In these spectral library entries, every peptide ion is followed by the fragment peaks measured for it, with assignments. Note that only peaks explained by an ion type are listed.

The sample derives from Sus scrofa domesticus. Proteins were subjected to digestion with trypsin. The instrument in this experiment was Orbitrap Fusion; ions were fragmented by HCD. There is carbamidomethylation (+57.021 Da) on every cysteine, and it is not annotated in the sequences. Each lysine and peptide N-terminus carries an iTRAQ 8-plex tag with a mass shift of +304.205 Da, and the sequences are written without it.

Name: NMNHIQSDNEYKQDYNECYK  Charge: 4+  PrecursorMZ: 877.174
110.071 66 imm H
136.076 16 imm Y
401.200 73 b4²⁺
451.313 76 y1
457.742 16 b5²⁺
521.774 18 b6²⁺
550.292 17 b2
614.384 17 y2
664.334 100 b3
744.344 17 b10²⁺
773.401 14 a4
774.398 16 y3
784.367 10 b4-NH3
801.394 44 b4
914.478 13 b5
1017.499 8 y5
1042.530 8 b6
1180.559 9 y6
Match confidence: very strong, 99%

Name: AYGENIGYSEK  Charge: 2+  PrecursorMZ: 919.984
136.076 12 imm Y
348.250 8 a1
376.244 100 b1
451.313 48 y1
511.313 15 a2
539.306 27 b2
580.357 11 y2
596.331 12 b3
667.389 19 y3
697.376 8 a4
725.372 23 b4
811.420 7 a5
830.454 9 y4
839.415 52 b5
887.476 49 y5
911.472 7 precursor-NH3²⁺
924.503 10 a6
952.500 20 b6
1009.523 24 b7
1114.602 8 y7
1144.584 7 a8
1172.579 12 b8
1300.651 13 y9
1463.730 8 y10
Match confidence: very strong, 99%

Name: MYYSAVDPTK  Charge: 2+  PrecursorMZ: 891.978
136.076 7 imm Y
408.254 13 a1
436.249 75 b1
451.314 46 y1
552.361 5 y2
571.318 15 a2
599.313 35 b2
649.415 100 y3
762.376 19 b3
764.443 10 y4
821.414 6 a4
831.393 7 b4-H2O
849.408 16 b4
902.430 9 b5-H2O
920.443 20 b5
1019.519 12 b6
1134.543 40 b7
Match confidence: very strong, 99%

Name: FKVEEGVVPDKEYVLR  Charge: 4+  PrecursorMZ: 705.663
136.076 20 imm Y
175.119 89 y1
288.204 14 y2
424.282 22 a1
442.790 77 b2²⁺
452.275 66 b1
492.326 38 b3²⁺
550.335 38 y4
556.341 90 y6²⁺
621.367 30 b5²⁺
649.879 100 b6²⁺
662.380 97 y8²⁺
699.413 68 b7²⁺
711.915 24 y9²⁺
748.948 33 b8²⁺
789.963 16 y11²⁺
790.462 43 KVEE internal
854.481 15 y12²⁺
854.982 20 b10²⁺
919.007 17 y13²⁺
1111.671 20 y6
1323.754 74 y8
Match confidence: very strong, 99%

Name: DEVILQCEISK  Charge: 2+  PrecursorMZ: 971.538
242.150 5 LQ internal
272.070 3 CE-H2O internal
290.080 8 CE internal
403.164 6 CEI internal
420.235 78 b1
451.313 32 y1
521.280 15 a2
531.219 5 LQCE internal
538.345 34 y2
549.277 79 b2
620.351 24 a3
648.346 100 b3
651.430 14 y3
733.438 9 a4
761.430 79 b4
780.471 8 y4
846.519 5 a5
874.514 42 b5
940.502 16 y5
962.528 3 precursor-H2O²⁺
1002.573 24 b6
1050.552 3 y6-H2O
1051.537 8 y6-NH3
1068.562 11 y6
1162.607 5 b7
1181.645 16 y7
1291.648 14 b8
1294.730 8 y8
1393.795 3 y9
1404.727 6 b9
1522.822 3 y10
Match confidence: very strong, 99%

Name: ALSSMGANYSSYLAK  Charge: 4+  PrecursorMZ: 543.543
129.066 5 GA internal
136.076 100 imm Y
186.087 4 AN internal
223.109 4 YS-CO internal
233.093 4 YS-H2O internal
243.109 6 GAN internal
250.119 7 NY-CO internal
251.101 4 YS internal
278.114 5 NY internal
347.135 4 SMGA internal
348.249 4 a1
376.245 62 b1
451.313 61 y1
461.340 4 a2
489.329 27 b2
522.351 55 y2
558.350 16 b3-H2O
576.362 11 b3
635.435 15 y3
645.384 21 b4-H2O
663.395 18 b4
776.422 3 b5-H2O
794.437 5 b5
798.494 3 y4
851.456 11 b6
885.530 4 y5
922.494 10 b7
972.568 4 y6
1036.538 15 b8
Match confidence: very strong, 99%